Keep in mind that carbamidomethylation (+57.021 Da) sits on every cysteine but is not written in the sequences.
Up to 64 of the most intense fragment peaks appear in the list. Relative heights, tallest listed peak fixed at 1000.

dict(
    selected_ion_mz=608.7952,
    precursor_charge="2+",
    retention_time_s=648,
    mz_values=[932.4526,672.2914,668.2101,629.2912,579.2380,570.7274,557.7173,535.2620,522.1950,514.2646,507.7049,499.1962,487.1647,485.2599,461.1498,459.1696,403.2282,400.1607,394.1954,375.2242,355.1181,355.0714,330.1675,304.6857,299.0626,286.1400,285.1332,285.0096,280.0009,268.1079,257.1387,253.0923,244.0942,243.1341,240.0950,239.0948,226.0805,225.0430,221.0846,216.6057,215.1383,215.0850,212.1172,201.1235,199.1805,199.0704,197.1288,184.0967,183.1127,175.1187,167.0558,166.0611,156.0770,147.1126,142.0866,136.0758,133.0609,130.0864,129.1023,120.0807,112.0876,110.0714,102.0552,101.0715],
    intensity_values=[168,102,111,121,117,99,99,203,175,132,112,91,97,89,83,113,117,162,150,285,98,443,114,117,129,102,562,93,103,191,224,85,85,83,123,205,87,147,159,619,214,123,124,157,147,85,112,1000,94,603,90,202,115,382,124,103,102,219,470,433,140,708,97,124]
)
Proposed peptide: FHDIDDVK(succ)K 99%
Modified residues: succinylation on K8
Intensity explained: 32%
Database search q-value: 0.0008
Protein match: Inorganic pyrophosphatase 2, mitochondrial (Ppa2, Q91VM9)
Protein positions: 212-220
Taxon: Mus musculus
Precursor neutral mass: 1215.576 Da
Order not fixed by the main ion series: I4-V7
Identified fragments: 110.0714 H immonium, 285.1332 b2, 129.1023 y1-H2O, 120.0807 F immonium, 147.1126 y1, 375.2242 y2, 257.1387 a2, 130.0864 y1-NH3, 535.2620 y8^2+, 932.4526 y7, 400.1607 b3, 459.1696 int DIDD

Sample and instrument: The origin of the sample is Mus musculus. Sample conditions: strain: C57BL/6; material: brain tissue; treatment: sham (saline injection); time: 3 days after surgery; extract: succinyllysine-enriched peptides. Enzyme used for proteolysis: trypsin. The fragmentation method was HCD, and the measurements were made on Q Exactive HF.